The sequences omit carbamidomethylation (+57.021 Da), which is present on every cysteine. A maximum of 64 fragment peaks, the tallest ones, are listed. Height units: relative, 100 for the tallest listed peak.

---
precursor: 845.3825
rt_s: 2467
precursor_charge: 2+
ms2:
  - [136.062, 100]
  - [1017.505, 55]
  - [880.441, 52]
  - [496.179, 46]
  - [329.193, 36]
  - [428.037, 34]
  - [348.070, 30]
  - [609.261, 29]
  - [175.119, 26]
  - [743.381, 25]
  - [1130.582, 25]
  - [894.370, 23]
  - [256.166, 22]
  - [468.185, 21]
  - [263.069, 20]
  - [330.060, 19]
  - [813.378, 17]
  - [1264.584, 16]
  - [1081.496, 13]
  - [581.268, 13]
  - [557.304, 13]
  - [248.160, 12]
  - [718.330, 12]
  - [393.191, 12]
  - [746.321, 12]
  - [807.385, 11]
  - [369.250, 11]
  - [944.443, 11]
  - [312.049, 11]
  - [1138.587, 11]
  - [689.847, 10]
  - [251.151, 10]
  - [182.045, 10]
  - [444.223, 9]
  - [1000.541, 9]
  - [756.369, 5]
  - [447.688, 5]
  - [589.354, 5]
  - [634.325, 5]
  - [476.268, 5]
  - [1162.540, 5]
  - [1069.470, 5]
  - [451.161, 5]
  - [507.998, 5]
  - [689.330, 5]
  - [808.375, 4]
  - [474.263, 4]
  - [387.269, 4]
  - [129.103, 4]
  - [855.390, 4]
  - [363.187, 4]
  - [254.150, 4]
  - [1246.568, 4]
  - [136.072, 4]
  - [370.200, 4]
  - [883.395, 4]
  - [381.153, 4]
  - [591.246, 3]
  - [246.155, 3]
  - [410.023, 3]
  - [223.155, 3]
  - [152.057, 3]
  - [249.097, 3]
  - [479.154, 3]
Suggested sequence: DDQHLHHWLDM[Oxidation]AR - 99%
Modifications: oxidation on M11
Calculated monoisotopic mass: 1688.7478 Da
Error: +1.6 ppm
Backbone bonds with an ion: 8 of 12
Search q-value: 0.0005
Protein match: Urocanate hydratase (hutU, A6T6L0)
Protein's organism: Klebsiella pneumoniae
Precursor neutral mass: 1688.750 Da
Peak annotations: 175.119 = y1 +R, 246.155 = y2 +A, 393.191 = y3 +M[Oxidation], 807.385 = y6 +WLD, 944.443 = y7 +H, 1081.496 = y8 +H, 496.179 = b4, 609.261 = b5 +L, 746.321 = b6 +H, 883.395 = b7 +H, 1069.470 = b8 +W, 329.193 = y3-CH4SO, 444.223 = y4-CH4SO, 557.304 = y5-CH4SO, 743.381 = y6-CH4SO, 880.441 = y7-CH4SO, 1017.505 = y8-CH4SO, 1130.582 = y9-CH4SO, 479.154 = b4-NH3, 591.246 = b5-H2O, 468.185 = a4, 581.268 = a5, 718.330 = a6, 855.390 = a7, 813.378 = prec-CH4SO++

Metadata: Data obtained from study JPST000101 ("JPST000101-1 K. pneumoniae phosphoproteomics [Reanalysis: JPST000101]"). The sample was taken from Klebsiella pneumoniae. Sample conditions: extract: phosphopeptide enrichment. Proteins were subjected to digestion with trypsin. These spectra were measured on TripleTOF 5600.